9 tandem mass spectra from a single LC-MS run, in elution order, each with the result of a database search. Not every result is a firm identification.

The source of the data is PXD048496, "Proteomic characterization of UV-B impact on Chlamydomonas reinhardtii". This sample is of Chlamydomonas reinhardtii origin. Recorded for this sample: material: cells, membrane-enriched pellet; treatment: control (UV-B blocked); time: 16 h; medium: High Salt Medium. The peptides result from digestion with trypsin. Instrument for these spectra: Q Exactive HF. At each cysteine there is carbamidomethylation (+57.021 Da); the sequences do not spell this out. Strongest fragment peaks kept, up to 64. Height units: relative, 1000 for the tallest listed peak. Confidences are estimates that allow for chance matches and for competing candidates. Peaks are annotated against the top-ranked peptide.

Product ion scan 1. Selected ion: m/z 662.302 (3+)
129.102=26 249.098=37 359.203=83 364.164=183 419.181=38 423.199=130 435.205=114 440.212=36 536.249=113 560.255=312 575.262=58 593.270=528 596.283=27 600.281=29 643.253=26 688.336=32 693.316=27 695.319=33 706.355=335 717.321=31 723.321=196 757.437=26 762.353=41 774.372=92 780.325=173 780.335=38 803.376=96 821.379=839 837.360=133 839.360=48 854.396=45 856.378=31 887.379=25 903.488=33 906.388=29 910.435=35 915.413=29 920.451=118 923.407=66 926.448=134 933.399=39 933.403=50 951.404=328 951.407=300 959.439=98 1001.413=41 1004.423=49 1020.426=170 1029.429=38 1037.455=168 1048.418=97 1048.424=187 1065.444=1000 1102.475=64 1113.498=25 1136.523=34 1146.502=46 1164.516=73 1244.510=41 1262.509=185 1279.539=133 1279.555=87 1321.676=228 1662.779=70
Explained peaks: 364.16: y3, 435.21: y4, 536.25: y5, 593.27: y6, 706.36: y7, 821.38: y8, 920.45: y9, 600.28: y17^3, 423.20: b4, 560.26: b5, 723.32: b6, 780.34: b7, 837.36: b8, 419.18: b8^2, 951.41: b9, 1065.44: b10, 1164.52: b11, 1279.54: b12, 129.10: y1-18, 575.26: y6-18, 688.34: y7-18, 803.38: y8-18, 933.40: b9-18, 1048.42: b10-17, 1146.50: b11-18, 1262.51: b12-17, 923.41: a9, 1037.46: a10, 1136.52: a11
Peptide call: [Formyl]-TGVHHYGGNNVDLGTACGK - probable, 90%
Calculated monoisotopic mass: 1983.8857 Da; Neutral mass: 1983.884 Da

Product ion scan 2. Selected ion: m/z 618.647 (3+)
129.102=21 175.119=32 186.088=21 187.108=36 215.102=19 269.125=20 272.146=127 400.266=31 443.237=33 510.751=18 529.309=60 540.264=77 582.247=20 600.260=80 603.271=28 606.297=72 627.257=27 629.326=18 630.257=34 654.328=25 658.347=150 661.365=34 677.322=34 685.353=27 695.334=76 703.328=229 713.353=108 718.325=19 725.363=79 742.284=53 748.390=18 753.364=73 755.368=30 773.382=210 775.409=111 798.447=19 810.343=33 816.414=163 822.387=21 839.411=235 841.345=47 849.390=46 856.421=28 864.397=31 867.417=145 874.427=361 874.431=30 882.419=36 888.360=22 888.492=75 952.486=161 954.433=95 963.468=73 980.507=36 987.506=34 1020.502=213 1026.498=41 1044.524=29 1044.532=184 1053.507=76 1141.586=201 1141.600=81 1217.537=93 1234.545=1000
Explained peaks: 175.12: y1, 400.27: y3, 529.31: y4, 658.35: y5, 773.38: y6, 874.43: y7, 987.51: y8, 1044.53: y9, 1141.59: y10, 600.26: b5, 713.35: b6, 867.42: b8, 980.51: b9, 755.37: y6-18, 856.42: y7-18, 582.25: b5-18, 695.33: b6-18, 963.47: b9-17, 129.10: a1, 685.35: a6
Peptide call: [Formyl]-KGEQELPGLTDEEKPR - likely, 65%
Neutral mass: 1852.919 Da

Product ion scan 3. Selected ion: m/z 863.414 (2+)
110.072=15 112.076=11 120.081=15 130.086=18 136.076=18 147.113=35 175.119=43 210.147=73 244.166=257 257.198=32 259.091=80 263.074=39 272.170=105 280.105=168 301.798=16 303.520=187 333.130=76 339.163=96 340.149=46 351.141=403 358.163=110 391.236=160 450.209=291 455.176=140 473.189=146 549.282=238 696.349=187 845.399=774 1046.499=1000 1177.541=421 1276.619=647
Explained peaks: 147.11: y1, 1046.50: y10, 1276.62: y12, 280.11: b2, 351.14: b3, 450.21: b4, 549.28: b5, 1177.54: b11, 130.09: y1-17, 263.07: b2-17, 333.13: b3-18, 110.07: Imm-H
Peptide call: [Formyl]-NHAVVMPDADVDSTVK - possible, 40%
Neutral mass: 1724.813 Da

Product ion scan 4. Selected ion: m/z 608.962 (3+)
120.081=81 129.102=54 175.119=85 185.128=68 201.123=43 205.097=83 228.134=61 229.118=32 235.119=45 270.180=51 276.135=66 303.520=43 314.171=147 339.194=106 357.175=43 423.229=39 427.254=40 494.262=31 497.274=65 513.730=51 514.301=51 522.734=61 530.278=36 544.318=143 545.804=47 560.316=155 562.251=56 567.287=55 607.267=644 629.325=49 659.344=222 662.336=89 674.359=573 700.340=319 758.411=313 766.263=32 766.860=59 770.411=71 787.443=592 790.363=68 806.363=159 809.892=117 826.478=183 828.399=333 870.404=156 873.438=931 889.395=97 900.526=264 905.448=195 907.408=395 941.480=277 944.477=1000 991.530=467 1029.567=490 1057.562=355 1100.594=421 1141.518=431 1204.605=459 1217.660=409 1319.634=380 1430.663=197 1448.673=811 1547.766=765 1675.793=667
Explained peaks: 175.12: y1, 806.36: y6, 907.41: y7, 522.73: y8^2, 1141.52: y9, 229.12: b2, 357.18: b3, 1448.67: b12, 790.36: b13^2, 889.40: y7-18, 513.73: y8-18^2, 1430.66: b12-18, 201.12: a2
Peptide call: [Formyl]-SLQVIDPHTHEYMAR - likely, 75%
Neutral mass: 1823.864 Da

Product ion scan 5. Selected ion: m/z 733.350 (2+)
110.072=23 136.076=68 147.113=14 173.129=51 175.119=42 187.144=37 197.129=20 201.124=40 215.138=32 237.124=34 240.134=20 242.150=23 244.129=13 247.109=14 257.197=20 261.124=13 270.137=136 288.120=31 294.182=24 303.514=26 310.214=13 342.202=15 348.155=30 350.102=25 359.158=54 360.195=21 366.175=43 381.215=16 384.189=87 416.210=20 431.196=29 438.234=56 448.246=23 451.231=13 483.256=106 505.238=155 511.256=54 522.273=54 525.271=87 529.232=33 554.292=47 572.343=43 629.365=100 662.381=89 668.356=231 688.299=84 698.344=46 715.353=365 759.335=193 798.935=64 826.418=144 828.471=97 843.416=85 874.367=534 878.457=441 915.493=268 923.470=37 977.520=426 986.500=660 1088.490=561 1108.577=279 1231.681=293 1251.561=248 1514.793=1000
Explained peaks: 147.11: y1, 294.18: y2, 381.22: y3, 438.23: y4, 525.27: y5, 688.30: y6, 759.34: y7, 874.37: y8, 1088.49: y10, 1251.56: y11, 215.14: b2, 197.13: b2-18, 360.20: b3-18, 187.14: a2, 350.10: int. DAM[Dioxidation], 136.08: Imm-Y
Peptide call: LTYTLDAM[Dioxidation]SGSFK - probable, 90%
Calculated monoisotopic mass: 1464.6806 Da; Neutral mass: 1464.685 Da

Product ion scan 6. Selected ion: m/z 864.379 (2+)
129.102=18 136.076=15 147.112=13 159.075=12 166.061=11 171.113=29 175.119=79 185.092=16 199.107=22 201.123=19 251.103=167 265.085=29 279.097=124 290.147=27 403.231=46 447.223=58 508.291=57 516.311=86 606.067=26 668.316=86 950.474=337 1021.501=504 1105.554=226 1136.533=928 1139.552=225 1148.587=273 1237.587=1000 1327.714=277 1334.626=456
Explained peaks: 175.12: y1, 290.15: y2, 403.23: y3, 516.31: y4, 1021.50: y8, 1136.53: y9, 1237.59: y10, 1334.63: y11, 279.10: b2, 251.10: a2, 171.11: int. PT-28, 199.11: int. PT, 136.08: Imm-Y
Peptide call: DYDPTN[Deamidated]NYNNLLDR - probable, 95%
Calculated monoisotopic mass: 1726.7435 Da; Neutral mass: 1726.743 Da

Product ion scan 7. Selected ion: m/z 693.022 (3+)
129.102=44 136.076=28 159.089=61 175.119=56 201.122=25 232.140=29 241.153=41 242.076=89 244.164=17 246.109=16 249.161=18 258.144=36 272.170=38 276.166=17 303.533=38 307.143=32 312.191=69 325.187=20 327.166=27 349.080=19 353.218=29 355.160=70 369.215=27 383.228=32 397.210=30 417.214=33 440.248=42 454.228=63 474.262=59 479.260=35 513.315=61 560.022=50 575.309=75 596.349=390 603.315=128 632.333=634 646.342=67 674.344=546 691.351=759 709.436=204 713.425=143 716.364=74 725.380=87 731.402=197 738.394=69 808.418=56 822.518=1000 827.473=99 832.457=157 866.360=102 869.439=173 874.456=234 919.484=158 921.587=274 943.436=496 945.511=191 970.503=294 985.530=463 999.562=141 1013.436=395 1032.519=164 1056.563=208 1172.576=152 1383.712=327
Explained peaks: 175.12: y1, 276.17: y2, 575.31: y5, 632.33: y6, 731.40: y7, 832.46: y8, 919.48: y9, 869.44: b7, 970.50: b8, 136.08: Imm-Y
Peptide call: [Formyl]-LIYSHNLTSTSTVGAEVTR - probable, 90%
Calculated monoisotopic mass: 2076.0487 Da; Neutral mass: 2076.044 Da

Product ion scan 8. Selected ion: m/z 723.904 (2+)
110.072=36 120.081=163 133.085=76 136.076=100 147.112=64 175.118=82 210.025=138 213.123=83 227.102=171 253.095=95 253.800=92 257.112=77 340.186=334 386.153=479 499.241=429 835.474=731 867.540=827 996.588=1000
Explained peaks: 175.12: y1, 835.47: y7, 257.11: b2, 386.15: b3, 499.24: b4, 340.19: int. PEL, 110.07: Imm-H
Peptide call: [Formyl]-DLELLLAHPELR - unlikely, 35%
Neutral mass: 1445.793 Da

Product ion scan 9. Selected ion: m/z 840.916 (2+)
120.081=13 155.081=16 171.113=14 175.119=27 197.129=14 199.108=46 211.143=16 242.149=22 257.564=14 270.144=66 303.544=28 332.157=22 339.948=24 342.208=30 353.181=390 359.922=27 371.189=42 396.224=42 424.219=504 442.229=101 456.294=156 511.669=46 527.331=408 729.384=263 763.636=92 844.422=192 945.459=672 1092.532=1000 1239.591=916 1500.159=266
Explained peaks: 175.12: y1, 456.29: y4, 527.33: y5, 729.38: y7, 844.42: y8, 945.46: y9, 1092.53: y10, 1239.59: y11, 199.11: b2, 270.14: b3, 371.19: b4, 442.23: b5, 342.21: y3-17, 353.18: b4-18, 424.22: b5-18, 171.11: a2, 242.15: a3, 211.14: int. PL, 120.08: Imm-F
Peptide call: [Formyl]-GLATAFFTDSDAPLAR - probable, 85%
Calculated monoisotopic mass: 1679.8155 Da; Neutral mass: 1679.817 Da